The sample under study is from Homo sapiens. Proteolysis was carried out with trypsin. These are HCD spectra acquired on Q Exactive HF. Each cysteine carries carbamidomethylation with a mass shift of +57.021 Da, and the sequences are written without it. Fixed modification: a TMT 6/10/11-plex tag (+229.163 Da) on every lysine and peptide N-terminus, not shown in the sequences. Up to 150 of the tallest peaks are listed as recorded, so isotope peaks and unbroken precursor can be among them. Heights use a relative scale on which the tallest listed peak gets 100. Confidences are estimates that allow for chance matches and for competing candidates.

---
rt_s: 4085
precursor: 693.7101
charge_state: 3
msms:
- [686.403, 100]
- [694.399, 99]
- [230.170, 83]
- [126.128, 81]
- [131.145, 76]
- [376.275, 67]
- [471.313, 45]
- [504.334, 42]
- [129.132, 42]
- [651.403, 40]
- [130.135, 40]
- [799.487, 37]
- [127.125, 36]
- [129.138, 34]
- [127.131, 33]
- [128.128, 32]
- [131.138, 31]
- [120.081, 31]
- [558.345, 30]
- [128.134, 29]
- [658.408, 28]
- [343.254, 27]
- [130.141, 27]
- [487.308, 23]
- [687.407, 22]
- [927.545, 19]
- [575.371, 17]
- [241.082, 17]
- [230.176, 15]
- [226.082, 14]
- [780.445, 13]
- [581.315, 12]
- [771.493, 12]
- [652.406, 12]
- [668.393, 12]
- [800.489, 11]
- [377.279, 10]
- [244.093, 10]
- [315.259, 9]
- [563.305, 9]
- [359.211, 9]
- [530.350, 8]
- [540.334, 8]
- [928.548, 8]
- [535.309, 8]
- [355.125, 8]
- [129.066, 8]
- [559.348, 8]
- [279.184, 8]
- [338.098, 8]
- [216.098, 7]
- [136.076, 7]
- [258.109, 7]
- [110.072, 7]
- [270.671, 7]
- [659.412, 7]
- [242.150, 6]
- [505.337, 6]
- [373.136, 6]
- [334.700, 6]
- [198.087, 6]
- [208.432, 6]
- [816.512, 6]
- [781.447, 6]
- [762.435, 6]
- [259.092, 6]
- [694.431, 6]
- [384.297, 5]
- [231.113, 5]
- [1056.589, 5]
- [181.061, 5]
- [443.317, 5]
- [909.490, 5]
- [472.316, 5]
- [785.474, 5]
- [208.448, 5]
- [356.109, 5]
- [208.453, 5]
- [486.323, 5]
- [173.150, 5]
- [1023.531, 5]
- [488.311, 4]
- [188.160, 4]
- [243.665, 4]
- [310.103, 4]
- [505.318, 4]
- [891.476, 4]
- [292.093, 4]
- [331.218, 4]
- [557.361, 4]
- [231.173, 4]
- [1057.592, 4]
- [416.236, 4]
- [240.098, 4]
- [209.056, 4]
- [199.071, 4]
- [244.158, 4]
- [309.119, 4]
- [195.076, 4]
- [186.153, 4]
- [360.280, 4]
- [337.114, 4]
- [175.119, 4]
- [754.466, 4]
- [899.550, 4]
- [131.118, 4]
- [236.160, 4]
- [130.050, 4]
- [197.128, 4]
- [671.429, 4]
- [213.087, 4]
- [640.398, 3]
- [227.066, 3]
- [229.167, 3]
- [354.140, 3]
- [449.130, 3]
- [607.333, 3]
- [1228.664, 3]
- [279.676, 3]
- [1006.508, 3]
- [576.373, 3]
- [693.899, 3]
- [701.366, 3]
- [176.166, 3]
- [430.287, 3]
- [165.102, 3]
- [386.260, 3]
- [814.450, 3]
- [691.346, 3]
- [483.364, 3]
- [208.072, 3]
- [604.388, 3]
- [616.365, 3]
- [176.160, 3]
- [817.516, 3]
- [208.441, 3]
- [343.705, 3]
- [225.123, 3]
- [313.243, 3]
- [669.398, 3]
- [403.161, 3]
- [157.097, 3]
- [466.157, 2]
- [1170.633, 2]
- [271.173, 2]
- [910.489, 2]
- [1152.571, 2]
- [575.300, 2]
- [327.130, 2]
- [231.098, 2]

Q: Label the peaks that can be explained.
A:
- 376.275: y1
- 504.334: y2
- 651.403: y3
- 780.445: y4
- 909.490: y5
- 1023.531: y6
- 1152.571: y7
- 343.254: b1
- 471.313: b2
- 558.345: b3
- 686.403: b4
- 799.487: b5
- 927.545: b6
- 1056.589: b7
- 1170.633: b8
- 486.323: y2-H2O
- 487.308: y2-NH3
- 244.158: y2-NH3++
- 762.435: y4-H2O
- 891.476: y5-H2O
- 1006.508: y6-NH3
- 540.334: b3-H2O
- 668.393: b4-H2O
- 315.259: a1
- 443.317: a2
- 530.350: a3
- 658.408: a4
- 771.493: a5
- 899.550: a6
- 198.087: int(QS-H2O)
- 216.098: int(QS)
- 226.082: int(EN-H2O)
- 231.098: int(EE-CO)
- 240.098: int(QE-H2O)
- 241.082: int(EE-H2O)
- 242.150: int(QL)
- 244.093: int(EN)
- 258.109: int(QE)
- 259.092: int(EE)
- 355.125: int(ENE-H2O)
- 373.136: int(ENE)
- 120.081: imm. F
- 230.170: intact tag
- 126.128: tag reporter
- 127.125: tag reporter
- 127.131: tag reporter
- 128.128: tag reporter
- 128.134: tag reporter
- 129.132: tag reporter
- 129.138: tag reporter
- 130.135: tag reporter
- 130.141: tag reporter
- 131.138: tag reporter
- 131.145: tag reporter
- 377.279: y1 isotope
- 472.316: b2 isotope
- 488.311: y2-NH3 isotope
- 505.337: y2 isotope
- 559.348: b3 isotope
- 652.406: y3 isotope
- 659.412: a4 isotope
- 669.398: b4-H2O isotope
- 687.407: b4 isotope
- 781.447: y4 isotope
- 800.489: b5 isotope
- 910.489: y5 isotope
- 928.548: b6 isotope
- 1057.592: b7 isotope

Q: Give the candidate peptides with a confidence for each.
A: LQSQLQENEEFQK [very high]

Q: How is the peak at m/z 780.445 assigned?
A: m/z 780.445 = y4; the last 4 residues (EFQK), charge 1+.